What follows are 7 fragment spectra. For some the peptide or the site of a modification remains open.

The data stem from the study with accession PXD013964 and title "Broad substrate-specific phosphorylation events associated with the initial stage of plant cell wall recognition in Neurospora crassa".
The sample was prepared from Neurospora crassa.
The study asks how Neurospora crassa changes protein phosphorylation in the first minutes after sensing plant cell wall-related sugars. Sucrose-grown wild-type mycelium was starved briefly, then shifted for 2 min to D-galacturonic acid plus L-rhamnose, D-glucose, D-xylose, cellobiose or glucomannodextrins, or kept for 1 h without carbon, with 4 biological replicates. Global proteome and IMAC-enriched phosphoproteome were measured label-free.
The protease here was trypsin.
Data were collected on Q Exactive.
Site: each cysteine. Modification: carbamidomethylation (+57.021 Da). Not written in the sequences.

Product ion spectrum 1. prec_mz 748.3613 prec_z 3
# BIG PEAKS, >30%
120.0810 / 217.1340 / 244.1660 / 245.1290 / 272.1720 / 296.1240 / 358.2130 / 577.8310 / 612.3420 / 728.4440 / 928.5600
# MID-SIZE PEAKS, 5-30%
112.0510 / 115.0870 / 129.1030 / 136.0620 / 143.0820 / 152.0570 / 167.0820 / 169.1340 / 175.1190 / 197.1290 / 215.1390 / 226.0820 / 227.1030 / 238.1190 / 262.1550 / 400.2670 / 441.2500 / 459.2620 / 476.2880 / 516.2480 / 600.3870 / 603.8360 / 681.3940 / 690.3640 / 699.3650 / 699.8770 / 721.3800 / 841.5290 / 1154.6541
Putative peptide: TGRGSGIGEGRS(ph)TAASPPPPGPR via the M+1 peak
Estimated probability: 15%
Not ruled out: KDEST(ph)PEVPVSDPVPPTAAPK via the M+2 peak [10%]; KDESTPEVPVS(ph)DPVPPTAAPK via the M+2 peak [10%]; KDES(ph)TPEVPVSDPVPPTAAPK via the M+2 peak [5%]
Matched peaks under the best match: 175.1190 = y1, 262.1550 = y5^2, 272.1720 = y2, 516.2480 = b6

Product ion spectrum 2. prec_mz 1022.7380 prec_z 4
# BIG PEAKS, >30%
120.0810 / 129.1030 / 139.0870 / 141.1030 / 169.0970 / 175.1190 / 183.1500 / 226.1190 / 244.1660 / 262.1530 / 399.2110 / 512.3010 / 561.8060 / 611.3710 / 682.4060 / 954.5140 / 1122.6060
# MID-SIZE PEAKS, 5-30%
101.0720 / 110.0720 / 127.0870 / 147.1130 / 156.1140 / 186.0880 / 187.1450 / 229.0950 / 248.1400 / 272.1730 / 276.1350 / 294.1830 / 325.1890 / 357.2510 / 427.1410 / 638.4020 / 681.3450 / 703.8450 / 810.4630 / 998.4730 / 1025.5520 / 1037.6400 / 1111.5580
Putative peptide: TLQHENFQLPPEAEGLES(ph)TATSSGDDDVPQVVIEKPK via the M+2 peak
Estimated probability: 20%
Not ruled out: TLQHENFQLPPEAEGLESTATS(ph)SGDDDVPQVVIEKPK via the M+2 peak [10%]; TLQHENFQLPPEAEGLESTATSS(ph)GDDDVPQVVIEKPK via the M+2 peak [10%]; TLQHENFQLPPEAEGLEST(ph)ATSSGDDDVPQVVIEKPK via the M+2 peak [10%]
Matched peaks under the best match: 101.0720 = imm Q, 110.0720 = imm H, 120.0810 = imm F, 129.1030 = y1-18, 147.1130 = y1, 187.1450 = a2, 244.1660 = y2, 325.1890 = b3-18, 998.4730 = b8, 1037.6400 = y9, 1111.5580 = b9

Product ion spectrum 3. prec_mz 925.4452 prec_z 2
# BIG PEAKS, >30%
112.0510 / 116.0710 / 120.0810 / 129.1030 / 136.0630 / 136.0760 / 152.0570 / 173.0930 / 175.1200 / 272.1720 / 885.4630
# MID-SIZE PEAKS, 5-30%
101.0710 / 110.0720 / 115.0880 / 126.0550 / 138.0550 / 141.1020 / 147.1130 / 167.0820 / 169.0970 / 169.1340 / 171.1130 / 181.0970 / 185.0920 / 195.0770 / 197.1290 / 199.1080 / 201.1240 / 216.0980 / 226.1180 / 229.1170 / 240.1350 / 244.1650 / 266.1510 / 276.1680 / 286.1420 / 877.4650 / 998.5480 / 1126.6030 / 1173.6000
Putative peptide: STVS(ph)PTAQLPANSPIMR
Estimated probability: 55%
Not ruled out: S(ph)TVSPTAQLPANSPIMR [15%]
Matched peaks under the best match: 101.0710 = imm Q, 175.1200 = y1, 885.4630 = y8, 998.5480 = y9, 1126.6030 = y10

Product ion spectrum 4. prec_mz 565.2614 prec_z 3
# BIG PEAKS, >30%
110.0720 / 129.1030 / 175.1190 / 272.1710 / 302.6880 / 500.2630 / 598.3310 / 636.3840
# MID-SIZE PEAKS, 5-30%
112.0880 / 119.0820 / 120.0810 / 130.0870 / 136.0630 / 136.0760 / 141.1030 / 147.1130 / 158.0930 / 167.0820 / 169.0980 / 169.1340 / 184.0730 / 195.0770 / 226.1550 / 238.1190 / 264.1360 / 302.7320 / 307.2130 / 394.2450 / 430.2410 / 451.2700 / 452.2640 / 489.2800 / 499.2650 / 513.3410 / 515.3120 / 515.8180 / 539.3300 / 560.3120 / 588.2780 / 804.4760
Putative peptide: no confident match

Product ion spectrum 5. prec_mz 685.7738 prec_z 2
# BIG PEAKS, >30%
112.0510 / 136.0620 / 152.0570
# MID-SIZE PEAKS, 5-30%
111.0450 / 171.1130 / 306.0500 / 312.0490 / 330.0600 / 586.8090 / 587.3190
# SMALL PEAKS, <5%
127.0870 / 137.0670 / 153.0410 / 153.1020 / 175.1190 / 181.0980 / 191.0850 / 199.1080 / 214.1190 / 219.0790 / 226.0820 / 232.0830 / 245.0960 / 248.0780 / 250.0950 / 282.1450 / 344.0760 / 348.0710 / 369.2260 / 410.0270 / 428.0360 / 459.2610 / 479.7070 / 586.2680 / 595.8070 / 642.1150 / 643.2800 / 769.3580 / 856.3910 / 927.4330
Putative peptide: not identified

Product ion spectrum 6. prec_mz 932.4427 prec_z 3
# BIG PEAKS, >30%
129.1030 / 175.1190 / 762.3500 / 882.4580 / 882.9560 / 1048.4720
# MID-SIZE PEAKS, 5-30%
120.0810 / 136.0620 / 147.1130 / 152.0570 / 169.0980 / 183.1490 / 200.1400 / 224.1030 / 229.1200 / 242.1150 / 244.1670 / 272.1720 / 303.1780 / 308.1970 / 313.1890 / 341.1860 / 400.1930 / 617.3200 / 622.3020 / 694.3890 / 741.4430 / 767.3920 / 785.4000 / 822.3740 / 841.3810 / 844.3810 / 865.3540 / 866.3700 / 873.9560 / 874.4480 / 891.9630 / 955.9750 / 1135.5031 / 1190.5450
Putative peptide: NGRSS(ph)TTVPPLPSGVQSPEAESTMQR via the M+2 peak
Estimated probability: 30%
Not ruled out: NGRS(ph)STTVPPLPSGVQSPEAESTMQR via the M+2 peak [30%]; NGRSST(ph)TVPPLPSGVQSPEAESTMQR via the M+2 peak [20%]; NGRSSTT(ph)VPPLPSGVQSPEAESTMQR via the M+2 peak [10%]
Species: Neurospora crassa
Matched peaks under the best match: 175.1190 = y1, 224.1030 = int. PSG-18, 242.1150 = int. PSG, 303.1780 = y2, 308.1970 = int. PPL, 622.3020 = y5, 785.4000 = b8-98, 822.3740 = y7, 865.3540 = b8-18, 882.4580 = b9-98, 955.9750 = y18^2, 1048.4720 = y9, 1135.5031 = y10, 1190.5450 = b11

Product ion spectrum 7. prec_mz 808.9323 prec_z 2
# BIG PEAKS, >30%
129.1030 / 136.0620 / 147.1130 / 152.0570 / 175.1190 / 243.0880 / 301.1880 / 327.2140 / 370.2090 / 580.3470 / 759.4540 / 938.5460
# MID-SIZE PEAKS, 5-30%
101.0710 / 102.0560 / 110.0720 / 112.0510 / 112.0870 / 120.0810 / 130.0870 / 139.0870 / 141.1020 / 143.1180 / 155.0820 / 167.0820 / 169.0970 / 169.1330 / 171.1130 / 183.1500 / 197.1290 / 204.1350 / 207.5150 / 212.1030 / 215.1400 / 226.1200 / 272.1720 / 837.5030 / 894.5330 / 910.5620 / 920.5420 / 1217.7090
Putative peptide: LGRPQSVVTPLS(ph)PGK via the M+1 peak
Estimated probability: 99%
Not ruled out: none found
Theoretical neutral mass: 1614.8495 Da
Share of listed intensity explained: 54%
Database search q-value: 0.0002
Species: Neurospora crassa
Residues whose order the peaks leave open: L1-G2, P4-V8, P10-S12
Matched peaks: 101.0710 = imm Q, 112.0870 = imm R-17, 129.1030 = y1-18, 130.0870 = y1-17, 143.1180 = a2, 147.1130 = y1, 155.0820 = int. PG, 171.1130 = b2, 204.1350 = y2, 226.1200 = int. PQ, 301.1880 = y3, 327.2140 = b3, 370.2090 = y4-98, 580.3470 = y6-98, 759.4540 = prec-98^2, 837.5030 = b8, 920.5420 = b9-18, 938.5460 = b9, 1217.7090 = b12-98